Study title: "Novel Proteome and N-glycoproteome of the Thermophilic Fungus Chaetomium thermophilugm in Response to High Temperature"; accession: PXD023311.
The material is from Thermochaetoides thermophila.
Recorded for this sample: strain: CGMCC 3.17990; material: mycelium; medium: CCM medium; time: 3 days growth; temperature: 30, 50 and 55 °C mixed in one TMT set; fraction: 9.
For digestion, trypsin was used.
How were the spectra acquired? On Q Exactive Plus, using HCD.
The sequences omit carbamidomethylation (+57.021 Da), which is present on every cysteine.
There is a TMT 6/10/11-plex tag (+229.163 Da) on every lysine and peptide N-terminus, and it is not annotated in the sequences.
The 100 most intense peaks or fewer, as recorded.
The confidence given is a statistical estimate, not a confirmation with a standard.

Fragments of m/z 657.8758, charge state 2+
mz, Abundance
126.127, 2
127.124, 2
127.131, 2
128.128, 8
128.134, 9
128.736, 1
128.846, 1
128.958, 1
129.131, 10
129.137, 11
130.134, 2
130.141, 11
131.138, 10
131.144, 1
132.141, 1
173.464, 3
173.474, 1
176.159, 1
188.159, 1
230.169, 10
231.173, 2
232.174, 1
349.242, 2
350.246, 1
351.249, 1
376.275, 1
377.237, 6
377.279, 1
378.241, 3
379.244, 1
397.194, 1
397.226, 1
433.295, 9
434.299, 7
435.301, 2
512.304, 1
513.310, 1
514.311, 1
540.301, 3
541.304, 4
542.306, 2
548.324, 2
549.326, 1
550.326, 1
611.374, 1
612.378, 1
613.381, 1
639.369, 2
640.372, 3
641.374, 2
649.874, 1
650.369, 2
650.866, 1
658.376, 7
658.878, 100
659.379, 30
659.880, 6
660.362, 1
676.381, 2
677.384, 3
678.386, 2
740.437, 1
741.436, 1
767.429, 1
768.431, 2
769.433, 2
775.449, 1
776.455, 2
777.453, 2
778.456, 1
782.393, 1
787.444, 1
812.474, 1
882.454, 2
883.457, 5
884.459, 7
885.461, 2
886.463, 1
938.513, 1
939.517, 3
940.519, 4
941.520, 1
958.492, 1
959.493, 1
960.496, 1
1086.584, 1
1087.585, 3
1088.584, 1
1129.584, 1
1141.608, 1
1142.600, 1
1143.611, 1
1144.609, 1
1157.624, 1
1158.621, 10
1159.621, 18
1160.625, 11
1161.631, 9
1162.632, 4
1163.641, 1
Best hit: FYVQDGK (prob. 99%)
Modifications: only the fixed ones | Chemical formula: C56[13C]8H97N11[15N]2O16 | Explained intensity: 29% | Backbone bonds with an ion: 6 of 6 | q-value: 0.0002 | From protein: Glucanase (CTHT_0031000, G0S477) | Protein positions: 325-331 | Organism: Chaetomium thermophilum | Observed mass: 1313.737 Da | Residues whose order the peaks leave open: none
Peak annotations:
376.275  y1
433.295  y2
548.324  y3
676.381  y4
775.449  y5
938.513  y6
377.237  b1
540.301  b2
639.369  b3
767.429  b4
882.454  b5
349.242  a1
512.304  a2
611.374  a3
230.169  cleaved tag
126.127  reporter ion
127.124  reporter ion
127.131  reporter ion
128.128  reporter ion
128.134  reporter ion
129.131  reporter ion
129.137  reporter ion
130.134  reporter ion
130.141  reporter ion
131.138  reporter ion
131.144  reporter ion
132.141  reporter ion isotope
231.173  cleaved tag isotope
232.174  cleaved tag 2nd isotope
350.246  a1 isotope
351.249  a1 2nd isotope
549.326  y3 isotope